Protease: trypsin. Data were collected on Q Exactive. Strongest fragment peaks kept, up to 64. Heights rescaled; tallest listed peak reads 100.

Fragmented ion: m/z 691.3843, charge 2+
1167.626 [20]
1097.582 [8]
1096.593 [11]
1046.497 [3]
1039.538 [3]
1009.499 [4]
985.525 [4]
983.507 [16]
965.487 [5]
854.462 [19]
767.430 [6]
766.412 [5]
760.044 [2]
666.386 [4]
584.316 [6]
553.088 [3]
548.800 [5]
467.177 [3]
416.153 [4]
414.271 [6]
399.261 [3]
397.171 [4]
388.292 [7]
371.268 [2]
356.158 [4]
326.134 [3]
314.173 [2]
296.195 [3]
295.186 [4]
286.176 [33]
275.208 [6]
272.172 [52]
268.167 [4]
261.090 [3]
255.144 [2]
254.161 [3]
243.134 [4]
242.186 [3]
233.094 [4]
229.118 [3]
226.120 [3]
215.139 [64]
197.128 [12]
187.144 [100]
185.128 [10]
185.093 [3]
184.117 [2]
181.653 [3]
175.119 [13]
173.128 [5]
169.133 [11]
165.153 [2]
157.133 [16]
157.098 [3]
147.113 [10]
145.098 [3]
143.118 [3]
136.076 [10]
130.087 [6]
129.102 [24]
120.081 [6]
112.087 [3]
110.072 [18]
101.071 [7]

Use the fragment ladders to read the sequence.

Precursor: m/z 691.3843; charge: 2+; neutral mass: 1380.754 Da.

y-ion ladder, read starting at the C-terminus, from H2O plus a proton (19.018):
y1 147.113: +128.095 = K
y2 275.208: +128.095 = K
y3 388.292: +113.084 = L/I
y5 666.386: +278.094 = a gap consistent with D + Y, or F + M, or M + M(+15.99)
y6 767.430: +101.044 = T
y7 854.462: +87.032 = S
y8 983.507: +129.045 = E
y9 1096.593: +113.086 = L/I
y10 1167.626: +71.033 = A
From the last y ion to the whole peptide (MH+): 214.14 = a gap consistent with L/I + T

Starting from a proton (1.007), the b series reads from the N-terminus:
b2 215.139: +214.132 = a gap consistent with L/I + T
b3 286.176: +71.037 = A
b4 399.261: +113.085 = L/I

That gives (214.132 Da)ALEST(278.094 Da)LKK; these steps do not settle the rest. L = Leu or Ile.

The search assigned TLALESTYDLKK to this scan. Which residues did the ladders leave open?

TL weighs 214.132, for the gap of 214.132.
YD weighs 278.090, for the gap of 278.094.
Whole peptide: calculated 1380.750 Da, measured 1380.754.

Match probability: 0.99
Peak assignments:
| m/z | ion |
|---|---|
| 129.102 | y1-H2O |
| 130.087 | y1-NH3 |
| 136.076 | Imm-Y |
| 147.113 | y1 |
| 157.133 | internal LA-CO |
| 185.128 | internal LA |
| 187.144 | a2 |
| 197.128 | b2-H2O |
| 215.139 | b2 |
| 229.118 | internal DL |
| 242.186 | internal LK |
| 243.134 | internal LE |
| 268.167 | b3-H2O |
| 275.208 | y2 |
| 286.176 | b3 |
| 314.173 | internal ALE |
| 371.268 | y3-NH3 |
| 388.292 | y3 |
| 399.261 | b4 |
| 467.177 | internal STYD |
| 548.800 | y9(2+) |
| 584.316 | y10(2+) |
| 666.386 | y5 |
| 767.430 | y6 |
| 854.462 | y7 |
| 965.487 | y8-H2O |
| 983.507 | y8 |
| 1096.593 | y9 |
| 1167.626 | y10 |